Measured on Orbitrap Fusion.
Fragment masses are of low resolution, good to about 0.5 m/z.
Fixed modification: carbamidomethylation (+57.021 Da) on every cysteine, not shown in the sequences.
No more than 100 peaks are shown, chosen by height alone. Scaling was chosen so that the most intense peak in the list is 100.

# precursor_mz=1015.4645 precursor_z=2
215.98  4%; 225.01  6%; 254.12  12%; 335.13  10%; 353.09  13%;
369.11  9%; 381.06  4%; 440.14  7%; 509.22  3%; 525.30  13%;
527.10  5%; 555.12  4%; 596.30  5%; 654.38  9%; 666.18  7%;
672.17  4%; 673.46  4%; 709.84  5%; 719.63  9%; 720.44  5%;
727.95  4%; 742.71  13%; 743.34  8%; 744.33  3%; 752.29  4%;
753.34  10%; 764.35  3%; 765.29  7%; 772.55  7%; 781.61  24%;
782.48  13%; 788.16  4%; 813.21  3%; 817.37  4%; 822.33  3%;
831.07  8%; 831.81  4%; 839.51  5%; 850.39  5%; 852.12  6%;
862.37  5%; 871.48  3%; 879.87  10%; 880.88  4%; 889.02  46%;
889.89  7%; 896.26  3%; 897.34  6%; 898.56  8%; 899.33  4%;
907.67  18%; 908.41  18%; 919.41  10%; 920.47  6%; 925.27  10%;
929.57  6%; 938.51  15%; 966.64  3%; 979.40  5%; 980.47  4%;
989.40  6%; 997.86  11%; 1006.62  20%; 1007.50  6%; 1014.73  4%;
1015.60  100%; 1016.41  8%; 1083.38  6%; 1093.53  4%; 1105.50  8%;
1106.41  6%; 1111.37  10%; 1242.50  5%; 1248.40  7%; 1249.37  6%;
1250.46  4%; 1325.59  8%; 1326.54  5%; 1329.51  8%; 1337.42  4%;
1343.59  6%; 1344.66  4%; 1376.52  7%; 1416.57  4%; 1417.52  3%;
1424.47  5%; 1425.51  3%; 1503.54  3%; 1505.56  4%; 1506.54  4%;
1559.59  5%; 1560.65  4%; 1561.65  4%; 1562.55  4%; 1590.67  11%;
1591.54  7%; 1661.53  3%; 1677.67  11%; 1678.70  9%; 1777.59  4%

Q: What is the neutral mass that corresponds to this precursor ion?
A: The value is 2028.914 Da, the product of (m/z − 1.00728) and 2.

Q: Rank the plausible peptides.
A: SQHSSSSSHWHQEGVDVK[Label:13C(6)15N(2)]
Confidence in the match: 99%

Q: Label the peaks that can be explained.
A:
215.98: b2
254.12: y2
335.13: b3-H2O
353.09: b3
369.11: y3
440.14: b4
509.22: b5-H2O
525.30: y5
527.10: b5
654.38: y6
752.29: y13++
764.35: y7-H2O
765.29: y7-NH3
781.61: b14++
788.16: b8
822.33: b15-H2O++
839.51: y15++
889.02: b16++
897.34: a9
907.67: y16++
919.41: y8
920.47: y8 isotope
925.27: b9
938.51: b17++
1006.62: precursor-H2O++
1083.38: a10
1105.50: y9
1106.41: y9 isotope
1111.37: b10
1242.50: y10
1248.40: b11
1249.37: b11 isotope
1329.51: y11
1376.52: b12
1416.57: y12
1417.52: y12 isotope
1503.54: y13
1505.56: b13
1506.54: b13 isotope
1590.67: y14
1591.54: y14 isotope
1661.53: b15
1677.67: y15
1678.70: y15 isotope

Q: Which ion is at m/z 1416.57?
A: You are looking at y12 at m/z 1416.57, which corresponds to the last 12 residues (SSHWHQEGVDVK), charge 1+.

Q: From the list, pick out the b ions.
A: b2, b3, b4, b5, b8, b9, b10, b11, b12, b13, b14, b15, b16 and b17.

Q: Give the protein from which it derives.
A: Endoplasmic reticulum aminopeptidase 1 (ERAP1, Q9NZ08), residues 501 to 518.

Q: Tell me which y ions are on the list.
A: y2, y3, y5, y6, y8, y9, y10, y11, y12, y13, y14, y15 and y16.